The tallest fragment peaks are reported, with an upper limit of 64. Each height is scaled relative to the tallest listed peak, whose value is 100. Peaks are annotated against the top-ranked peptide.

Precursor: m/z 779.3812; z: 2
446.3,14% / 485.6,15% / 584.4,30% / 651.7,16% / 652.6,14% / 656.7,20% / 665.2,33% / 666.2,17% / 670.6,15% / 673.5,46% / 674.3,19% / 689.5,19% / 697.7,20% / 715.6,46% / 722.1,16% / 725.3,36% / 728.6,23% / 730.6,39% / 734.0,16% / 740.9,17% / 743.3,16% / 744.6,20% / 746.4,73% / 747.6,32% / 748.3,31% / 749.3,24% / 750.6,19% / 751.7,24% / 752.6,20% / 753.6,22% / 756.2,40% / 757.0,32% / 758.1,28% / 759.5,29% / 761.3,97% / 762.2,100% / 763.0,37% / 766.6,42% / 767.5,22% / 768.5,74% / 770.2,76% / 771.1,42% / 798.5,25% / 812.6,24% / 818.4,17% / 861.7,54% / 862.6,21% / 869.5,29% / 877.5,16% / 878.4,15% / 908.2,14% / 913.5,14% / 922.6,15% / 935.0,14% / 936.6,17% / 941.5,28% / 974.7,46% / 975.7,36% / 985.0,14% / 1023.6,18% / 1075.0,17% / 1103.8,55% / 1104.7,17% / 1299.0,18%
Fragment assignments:
- 770.2: precursor-H2O++
- 746.4: y9+
- 1103.8: y12+
- 861.7: y10+
- 673.5: y14++
- 974.7: y11+
- 975.7: y11+ 13C
- 747.6: y9+ 13C
- 584.4: b5+
- 869.5: b8+
- 812.6: b7+
- 728.6: y9-H2O+
- 862.6: y10+ 13C
- 697.7: b6+
- 689.5: y8+
- 1104.7: y12+ 13C
- 446.3: y5+
Call: VLNQELDGGGENAGGK
ID confidence: good
Modifications: none; Elemental formula: C63H104N20O26; Monoisotopic mass: 1556.7431 Da; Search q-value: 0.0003; Precursor neutral mass: 1556.748 Da; Residues the ladder does not order: V1-L2, N3-Q4, G9-E11, N12-K16

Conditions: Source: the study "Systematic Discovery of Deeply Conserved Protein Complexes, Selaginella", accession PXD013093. Derived from Selaginella moellendorffii. Proteins were cut into peptides with trypsin. Run on Orbitrap Fusion Lumos. Fragment m/z values are accurate only to about 0.5.